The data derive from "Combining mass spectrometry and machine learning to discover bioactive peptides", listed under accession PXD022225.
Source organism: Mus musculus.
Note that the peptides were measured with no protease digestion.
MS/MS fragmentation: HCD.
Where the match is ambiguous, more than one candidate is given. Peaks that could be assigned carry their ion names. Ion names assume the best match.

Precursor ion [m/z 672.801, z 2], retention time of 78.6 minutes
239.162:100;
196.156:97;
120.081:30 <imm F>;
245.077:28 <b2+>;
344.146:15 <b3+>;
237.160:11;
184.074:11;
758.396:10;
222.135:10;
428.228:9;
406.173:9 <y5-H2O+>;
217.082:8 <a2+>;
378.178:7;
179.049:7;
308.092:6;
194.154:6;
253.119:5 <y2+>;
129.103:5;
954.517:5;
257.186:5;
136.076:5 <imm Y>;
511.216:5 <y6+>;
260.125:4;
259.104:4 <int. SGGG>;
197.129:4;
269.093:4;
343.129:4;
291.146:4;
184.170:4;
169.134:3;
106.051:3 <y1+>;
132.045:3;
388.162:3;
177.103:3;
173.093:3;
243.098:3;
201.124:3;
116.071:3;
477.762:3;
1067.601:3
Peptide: DEVVDYISGGGFS
Reliability: 90%
Mods: none | Chemical formula: C59H85N13O23 | Share of listed intensity explained: 25% | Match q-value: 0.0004 | Observed mass: 1343.587 Da